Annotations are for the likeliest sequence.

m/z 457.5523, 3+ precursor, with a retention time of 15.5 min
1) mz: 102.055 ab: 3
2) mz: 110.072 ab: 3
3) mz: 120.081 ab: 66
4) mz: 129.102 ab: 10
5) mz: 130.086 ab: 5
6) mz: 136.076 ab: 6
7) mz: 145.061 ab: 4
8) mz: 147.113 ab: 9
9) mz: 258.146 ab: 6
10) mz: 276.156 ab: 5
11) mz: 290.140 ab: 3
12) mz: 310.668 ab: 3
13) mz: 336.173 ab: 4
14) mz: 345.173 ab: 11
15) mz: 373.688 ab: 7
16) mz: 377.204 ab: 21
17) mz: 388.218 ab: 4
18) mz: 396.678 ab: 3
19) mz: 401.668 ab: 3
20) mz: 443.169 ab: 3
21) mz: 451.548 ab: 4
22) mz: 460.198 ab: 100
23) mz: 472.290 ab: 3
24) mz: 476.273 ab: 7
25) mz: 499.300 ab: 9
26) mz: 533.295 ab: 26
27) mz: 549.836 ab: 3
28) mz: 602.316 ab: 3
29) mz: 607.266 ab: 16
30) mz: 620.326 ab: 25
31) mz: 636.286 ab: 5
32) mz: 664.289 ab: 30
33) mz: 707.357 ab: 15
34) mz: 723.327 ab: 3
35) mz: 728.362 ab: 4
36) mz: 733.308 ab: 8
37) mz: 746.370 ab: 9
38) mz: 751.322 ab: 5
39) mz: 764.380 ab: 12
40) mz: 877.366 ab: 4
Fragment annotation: 147.113: y1 +K, 276.156: y2 +E, 377.204: y3 +T, 476.273: y4 +V, 533.295: y5 +G, 620.326: y6 +S, 310.668: y6²⁺, 707.357: y7 +S, 764.380: y8 +G, 345.173: b3 +RGM, 460.198: b4 +D, 607.266: b5 +F, 664.289: b6 +G, 751.322: b7 +S, 129.102: y1-H2O, 130.086: y1-NH3, 258.146: y2-H2O, 602.316: y6-H2O, 746.370: y8-H2O, 373.688: y8-H2O²⁺, 443.169: b4-NH3, 733.308: b7-H2O, 877.366: b9-H2O, 723.327: a7, 451.548: precursor-H2O³⁺, 145.061: internal GS, 102.055: E immonium, 120.081: F immonium
Best match: RGMDFGSSGVTEK
Probability: 0.99
Mods: none
Elemental formula: C56H91N17O21S
Mass error: +4.0 ppm
Intensity explained: 89%
Bonds covered: 10 of 12
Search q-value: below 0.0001
Source protein: CDC48 cell division cycle protein family member (MMP0176, Q6M0U2)
Location: 616-628
Precursor neutral mass: 1369.635 Da

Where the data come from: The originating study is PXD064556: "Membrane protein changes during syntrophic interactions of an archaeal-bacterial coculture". The study's record names Nitratidesulfovibrio vulgaris str. Hildenborough and Methanococcus maripaludis S2. Sample details: treatment: monoculture; material: whole cells; medium: CCMA medium, anaerobic, 37 °C; time: stationary phase. The digesting enzyme was trypsin. The instrument in this experiment was Orbitrap Exploris 480; ions were fragmented by HCD.